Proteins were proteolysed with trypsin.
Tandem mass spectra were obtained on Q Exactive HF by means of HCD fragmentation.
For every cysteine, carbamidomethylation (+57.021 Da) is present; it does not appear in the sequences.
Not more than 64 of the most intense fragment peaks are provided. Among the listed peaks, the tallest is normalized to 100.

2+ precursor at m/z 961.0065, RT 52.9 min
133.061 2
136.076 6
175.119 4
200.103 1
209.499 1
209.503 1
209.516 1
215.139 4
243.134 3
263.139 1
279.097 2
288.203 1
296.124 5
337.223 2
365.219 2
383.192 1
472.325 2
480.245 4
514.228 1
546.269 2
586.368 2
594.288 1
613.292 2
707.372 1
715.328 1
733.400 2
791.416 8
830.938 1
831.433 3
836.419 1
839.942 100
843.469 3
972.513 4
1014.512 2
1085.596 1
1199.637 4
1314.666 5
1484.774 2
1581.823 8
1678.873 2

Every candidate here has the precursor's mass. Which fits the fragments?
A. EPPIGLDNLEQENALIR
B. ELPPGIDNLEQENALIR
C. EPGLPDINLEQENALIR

B (ELPPGIDNLEQENALIR). Matched ions (b and y): 11 for A, 16 for B and 9 for C.

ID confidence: 0.99
Peak annotations:
839.94,y15++
1581.82,y14+
791.42,y14++
1314.67,y11+
480.25,internal-PPGID
1199.64,y10+
215.14,a2+
175.12,y1+
972.51,y8+
243.13,b2+
831.43,y15-NH3++
843.47,y7+
365.22,internal-LPPG
1484.77,y13+
472.33,y4+
586.37,y5+
1678.87,y15+
830.94,y15-H2O++
836.42,b8+
1085.60,y9+
288.20,y2+
383.19,internal-PGID
594.29,internal-PPGIDN